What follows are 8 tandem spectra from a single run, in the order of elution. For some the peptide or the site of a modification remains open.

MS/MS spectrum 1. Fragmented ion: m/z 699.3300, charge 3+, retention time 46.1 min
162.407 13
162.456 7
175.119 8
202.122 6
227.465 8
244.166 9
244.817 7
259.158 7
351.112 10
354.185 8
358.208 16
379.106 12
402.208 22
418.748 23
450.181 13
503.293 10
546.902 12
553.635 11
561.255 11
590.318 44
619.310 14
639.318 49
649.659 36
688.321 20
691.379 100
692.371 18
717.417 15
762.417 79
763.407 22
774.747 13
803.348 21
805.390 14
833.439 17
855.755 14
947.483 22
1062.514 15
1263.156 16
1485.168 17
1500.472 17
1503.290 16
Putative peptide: TGSRPGT(+79.97)PSIDNAATSNTLR
ID confidence: probable, 90%
Also possible: TGSRPGTPS(+79.97)IDNAATSNTLR, outside chance, 5%
Localization is not certain.
Precursor mass error: -0.6 ppm; Protein: Transcription initiation factor IIF subunit alpha (LOC113045179, A0A6P6JN83); Measured neutral mass: 2094.968 Da
Identified fragments for the leading candidate: y1 (175.119) | b4 (402.208) | y4 (503.293) | y5 (590.318) | b7-H3PO4 (639.318) | y6 (691.379) | y7 (762.417) | b17-H3PO4++ (805.390) | y8 (833.439) | y9 (947.483) | y10 (1062.514)

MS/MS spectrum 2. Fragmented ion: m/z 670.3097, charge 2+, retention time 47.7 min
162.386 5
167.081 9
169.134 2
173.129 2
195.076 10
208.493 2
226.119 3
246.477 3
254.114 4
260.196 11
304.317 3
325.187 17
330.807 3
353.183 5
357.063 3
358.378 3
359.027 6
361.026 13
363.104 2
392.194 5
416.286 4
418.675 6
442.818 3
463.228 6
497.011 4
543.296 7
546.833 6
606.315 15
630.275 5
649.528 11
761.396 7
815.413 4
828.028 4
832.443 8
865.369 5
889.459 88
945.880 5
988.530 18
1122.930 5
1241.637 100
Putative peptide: SS(+79.97)PVGAESEGVIK
ID confidence: favoured, 70%
Also possible: S(+79.97)SPVGAESEGVIK, outside chance, 30%
Localization is not certain.
Protein: SH3 domain-binding protein 5 (LOC113090804, A0A6P6NUQ5); Measured neutral mass: 1338.605 Da
Identified fragments for the leading candidate: b3-H3PO4 (254.114) | y2 (260.196) | internal-PVGA (325.187) | b4-H3PO4 (353.183) | y4 (416.286) | y11++ (543.296) | y7 (761.396) | y8-NH3 (815.413) | y8 (832.443) | y9 (889.459) | y10 (988.530)

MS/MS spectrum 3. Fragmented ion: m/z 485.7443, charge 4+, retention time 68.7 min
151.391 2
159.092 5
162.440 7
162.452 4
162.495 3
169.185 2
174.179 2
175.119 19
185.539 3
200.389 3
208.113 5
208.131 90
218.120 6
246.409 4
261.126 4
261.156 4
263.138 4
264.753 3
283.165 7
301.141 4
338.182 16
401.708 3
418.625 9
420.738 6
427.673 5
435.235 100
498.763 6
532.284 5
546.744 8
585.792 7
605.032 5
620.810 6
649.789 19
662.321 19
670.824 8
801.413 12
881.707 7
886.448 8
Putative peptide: KLLEGEESHFSTFPYR
ID confidence: probable, 90%
Precursor mass error: +0.3 ppm; Measured neutral mass: 1938.948 Da
Identified fragments: y1 (175.119) | y3++ (218.120) | y2 (338.182) | y3 (435.235) | b10++ (585.792) | b12-H2O++ (670.824) | b8 (886.448)

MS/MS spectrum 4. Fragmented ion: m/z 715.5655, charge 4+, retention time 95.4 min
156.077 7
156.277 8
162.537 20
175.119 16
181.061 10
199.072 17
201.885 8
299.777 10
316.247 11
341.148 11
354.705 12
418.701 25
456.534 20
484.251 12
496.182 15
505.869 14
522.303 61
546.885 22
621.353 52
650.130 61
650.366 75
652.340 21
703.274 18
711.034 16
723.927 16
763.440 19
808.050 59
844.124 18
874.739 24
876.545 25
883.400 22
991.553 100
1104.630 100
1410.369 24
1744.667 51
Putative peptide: AAS(+79.97)ESMDQEEHDAHHIDLIQYIAR
ID confidence: uncertain, 50%
Also possible: AASES(+79.97)MDQEEHDAHHIDLIQYIAR, uncertain, 40%
Localization is not certain.
Protein: Voltage-dependent calcium channel beta subunit-associated regulatory protein-like isoform X1 (LOC113064921, A0A6P6M578); Measured neutral mass: 2858.233 Da
Identified fragments for the leading candidate: y1 (175.119) | b4-H3PO4 (341.148) | y4 (522.303) | y10++ (621.353) | y5 (650.366) | y6 (763.440) | y7 (876.545) | y8 (991.553) | y9 (1104.630)

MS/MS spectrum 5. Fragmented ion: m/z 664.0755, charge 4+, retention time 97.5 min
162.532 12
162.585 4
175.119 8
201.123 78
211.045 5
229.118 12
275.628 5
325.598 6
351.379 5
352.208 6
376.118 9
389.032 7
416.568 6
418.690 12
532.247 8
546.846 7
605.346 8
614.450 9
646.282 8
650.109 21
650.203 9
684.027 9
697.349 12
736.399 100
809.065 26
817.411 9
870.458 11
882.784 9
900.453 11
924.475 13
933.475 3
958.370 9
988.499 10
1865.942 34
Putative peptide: DIMEDAIDEKLDTKHYPYISTR
ID confidence: uncertain, 60%
Measured neutral mass: 2652.273 Da
Identified fragments: y1 (175.119) | a2 (201.123) | b2 (229.118) | internal-MED (376.118) | y17+++ (684.027) | y6 (736.399) | y20+++ (809.065) | y15-H2O++ (924.475) | y15++ (933.475) | y15 (1865.942)

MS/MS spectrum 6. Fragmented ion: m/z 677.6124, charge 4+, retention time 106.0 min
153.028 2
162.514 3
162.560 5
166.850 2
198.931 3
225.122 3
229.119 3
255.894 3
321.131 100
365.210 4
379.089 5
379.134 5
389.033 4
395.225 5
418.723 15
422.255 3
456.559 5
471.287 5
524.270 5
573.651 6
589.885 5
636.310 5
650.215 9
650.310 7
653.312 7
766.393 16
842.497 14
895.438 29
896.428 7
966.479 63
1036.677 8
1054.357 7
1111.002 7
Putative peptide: NRKPNFLVVEKDTSIAEIEETFK
ID confidence: probable, 90%
Precursor mass error: -0.9 ppm; Protein: V-type proton ATPase subunit F (LOC113062525, A0A6P6LUN7); Measured neutral mass: 2706.420 Da
Identified fragments: y3 (395.225) | y4 (524.270) | y5 (653.312) | y6 (766.393) | y7 (895.438) | y8 (966.479)

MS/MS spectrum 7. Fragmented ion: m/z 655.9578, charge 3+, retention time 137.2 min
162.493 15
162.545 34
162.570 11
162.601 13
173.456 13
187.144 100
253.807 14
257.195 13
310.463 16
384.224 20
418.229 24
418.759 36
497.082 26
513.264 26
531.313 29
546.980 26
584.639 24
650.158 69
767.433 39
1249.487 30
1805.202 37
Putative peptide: T(+79.97)LSTS(+79.97)GESLYHVLGVDK
ID confidence: outside chance, 10%
Also possible: T(+79.97)LSTSGES(+79.97)LYHVLGVDK, outside chance, 10%; T(+79.97)LS(+79.97)TSGESLYHVLGVDK, outside chance, 5%; TLS(+79.97)TSGES(+79.97)LYHVLGVDK, outside chance, 5%
Localization is not certain.
Measured neutral mass: 1964.852 Da
Identified fragments for the leading candidate: y7++ (384.224) | y4 (418.229) | y5 (531.313) | y7 (767.433)

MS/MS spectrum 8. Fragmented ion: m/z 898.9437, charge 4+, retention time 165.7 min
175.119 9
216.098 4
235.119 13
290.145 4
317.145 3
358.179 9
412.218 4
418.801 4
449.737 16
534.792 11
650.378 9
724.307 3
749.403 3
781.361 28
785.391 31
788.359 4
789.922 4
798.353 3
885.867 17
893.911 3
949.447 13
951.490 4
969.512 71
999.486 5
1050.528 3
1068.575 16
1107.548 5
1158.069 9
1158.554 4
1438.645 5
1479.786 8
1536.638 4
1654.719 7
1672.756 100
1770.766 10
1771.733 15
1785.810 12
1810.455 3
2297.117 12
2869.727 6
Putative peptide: M(+15.99)PIIQDALAVLTNTVIIPHSTWDVS(+79.97)PHQEDR
ID confidence: probable, 90%
Precursor mass error: +0.7 ppm; Protein: Catenin delta-2-like isoform X1 (LOC113066243, A0A6P6MBG2); Measured neutral mass: 3591.746 Da
Identified fragments: y1 (175.119) | internal-TN (216.098) | internal-PH (235.119) | y2 (290.145) | internal-TNT (317.145) | b3 (358.179) | internal-PHSTWD (724.307) | y6 (781.361) | b7 (785.391) | y13-H3PO4++ (788.359) | y14++ (885.867) | y8-H3PO4 (949.447) | b9-H2O (951.490) | b9 (969.512) | y17-H3PO4++ (999.486) | b10 (1068.575) | y12-H3PO4 (1438.645) | b14-H2O (1479.786) | y12 (1536.638) | y14-H3PO4 (1672.756) | y15-H3PO4 (1785.810)

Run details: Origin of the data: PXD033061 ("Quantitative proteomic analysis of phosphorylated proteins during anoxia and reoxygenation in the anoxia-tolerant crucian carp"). This sample is of Carassius carassius origin. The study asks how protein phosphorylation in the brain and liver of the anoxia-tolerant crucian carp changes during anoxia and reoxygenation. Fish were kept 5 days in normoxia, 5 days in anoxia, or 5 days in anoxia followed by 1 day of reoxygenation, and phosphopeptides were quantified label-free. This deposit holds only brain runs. Brain tissue lysed, acetone-precipitated, reduced, alkylated and trypsin-digested; phosphopeptides enriched on TiO2; nano-LC C18 50 cm, 180 min gradient; Q Exactive data-dependent top-10 HCD, label-free quantitation. enzyme=trypsin. Source instrument: Q Exactive.